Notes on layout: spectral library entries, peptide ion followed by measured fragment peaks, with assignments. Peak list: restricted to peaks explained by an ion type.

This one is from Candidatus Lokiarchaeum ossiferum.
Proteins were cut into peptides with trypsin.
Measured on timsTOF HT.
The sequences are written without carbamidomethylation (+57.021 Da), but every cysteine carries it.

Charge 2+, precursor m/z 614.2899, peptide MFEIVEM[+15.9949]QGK
[251.118, 0.55] (a2),
[279.114, 0.11] (b2),
[408.161, 0.67] (b3),
[479.229, 0.09] (y4),
[521.242, 0.20] (b4),
[548.771, 0.09] (y9++),
[608.273, 0.63] (y5),
[643.345, 0.12] (y6-CH4SO),
[707.341, 0.85] (y6),
[756.430, 0.15] (y7-CH4SO),
[820.429, 0.51] (y7),
[949.466, 1.00] (y8)
Estimated probability: 99%

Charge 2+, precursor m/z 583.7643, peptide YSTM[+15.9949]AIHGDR
[347.167, 0.33] (y3),
[449.713, 0.54] (y8-H2O++),
[499.189, 0.40] (b4),
[502.231, 0.32] (y9++),
[575.257, 0.26] (precursor-NH3++),
[597.307, 0.42] (y5),
[668.349, 1.00] (y6),
[751.378, 0.20] (y7-CH4SO),
[815.381, 0.39] (y7),
[852.425, 0.18] (y8-CH4SO)
Estimated probability: 98%